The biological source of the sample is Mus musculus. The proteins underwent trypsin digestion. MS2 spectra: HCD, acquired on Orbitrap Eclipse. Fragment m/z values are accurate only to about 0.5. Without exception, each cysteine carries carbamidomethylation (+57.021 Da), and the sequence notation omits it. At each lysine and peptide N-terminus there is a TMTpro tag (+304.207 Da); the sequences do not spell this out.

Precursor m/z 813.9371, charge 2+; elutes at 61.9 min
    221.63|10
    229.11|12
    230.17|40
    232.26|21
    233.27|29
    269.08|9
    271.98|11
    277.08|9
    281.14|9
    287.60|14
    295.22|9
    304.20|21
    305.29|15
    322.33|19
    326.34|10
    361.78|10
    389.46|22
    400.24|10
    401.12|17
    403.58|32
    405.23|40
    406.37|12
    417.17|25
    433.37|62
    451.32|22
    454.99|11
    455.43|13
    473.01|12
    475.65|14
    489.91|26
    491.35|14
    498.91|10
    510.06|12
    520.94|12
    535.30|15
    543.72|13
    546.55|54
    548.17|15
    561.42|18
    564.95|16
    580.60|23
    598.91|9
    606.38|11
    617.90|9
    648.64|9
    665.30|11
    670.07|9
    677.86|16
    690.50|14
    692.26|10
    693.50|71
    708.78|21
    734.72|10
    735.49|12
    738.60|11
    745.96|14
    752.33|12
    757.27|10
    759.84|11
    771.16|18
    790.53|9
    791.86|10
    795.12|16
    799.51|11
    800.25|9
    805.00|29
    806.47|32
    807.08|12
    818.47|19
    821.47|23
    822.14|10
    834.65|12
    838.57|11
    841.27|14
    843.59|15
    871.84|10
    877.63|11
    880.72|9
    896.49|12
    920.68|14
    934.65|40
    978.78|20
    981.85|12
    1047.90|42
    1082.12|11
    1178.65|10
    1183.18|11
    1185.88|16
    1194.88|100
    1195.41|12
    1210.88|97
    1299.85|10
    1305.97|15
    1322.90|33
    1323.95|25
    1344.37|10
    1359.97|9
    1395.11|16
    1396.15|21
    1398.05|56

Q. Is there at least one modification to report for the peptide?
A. Yes. Modification entry: oxidation on M9.

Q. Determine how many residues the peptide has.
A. Residues: 11.

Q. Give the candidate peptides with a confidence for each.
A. TLLSSQLEM[Oxidation]ER
How sure: highly likely

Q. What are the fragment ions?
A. [(693.50, "y5"), (1047.90, "b7"), (934.65, "b6"), (806.47, "b5"), (805.00, "p-H2O++"), (821.47, "y6"), (451.32, "y3"), (304.20, "y2"), (491.35, "a2"), (454.99, "y7++")]

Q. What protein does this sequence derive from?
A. TATA element modulatory factor (Tmf1, B9EKI3), residues 887 to 897.

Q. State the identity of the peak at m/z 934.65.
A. The signal at m/z 934.65 corresponds to b6, namely the first 6 residues (TLLSSQ), charge 1+.

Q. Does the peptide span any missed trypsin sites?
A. No missed sites.

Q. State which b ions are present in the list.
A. b5, b6 and b7.